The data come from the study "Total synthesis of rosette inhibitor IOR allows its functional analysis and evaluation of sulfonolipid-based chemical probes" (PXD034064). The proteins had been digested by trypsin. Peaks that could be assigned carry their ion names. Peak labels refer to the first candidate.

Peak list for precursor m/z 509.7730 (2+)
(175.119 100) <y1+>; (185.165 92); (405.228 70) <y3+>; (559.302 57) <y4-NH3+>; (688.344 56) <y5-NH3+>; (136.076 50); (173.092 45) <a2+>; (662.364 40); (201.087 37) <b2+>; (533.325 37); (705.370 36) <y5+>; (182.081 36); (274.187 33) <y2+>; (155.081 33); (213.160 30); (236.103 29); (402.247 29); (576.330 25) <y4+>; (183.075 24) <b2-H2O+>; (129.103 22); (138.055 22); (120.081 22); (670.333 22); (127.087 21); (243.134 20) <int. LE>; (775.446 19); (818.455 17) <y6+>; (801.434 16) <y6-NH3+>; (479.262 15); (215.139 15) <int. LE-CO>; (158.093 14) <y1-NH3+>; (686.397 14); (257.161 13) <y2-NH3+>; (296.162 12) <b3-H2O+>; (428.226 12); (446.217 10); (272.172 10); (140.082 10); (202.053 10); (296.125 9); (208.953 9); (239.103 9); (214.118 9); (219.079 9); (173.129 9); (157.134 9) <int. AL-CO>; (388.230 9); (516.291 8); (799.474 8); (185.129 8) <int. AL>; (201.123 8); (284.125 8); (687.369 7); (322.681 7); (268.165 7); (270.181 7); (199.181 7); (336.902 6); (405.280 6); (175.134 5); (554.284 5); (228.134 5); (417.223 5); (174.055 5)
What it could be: {"EALEK[Carbamyl]MVR": "strong"}
Chemical formula: C42H75N13O14S
Bonds covered: 6 of 7
Precursor neutral mass: 1017.531 Da
Residues the ladder does not order: E1-A2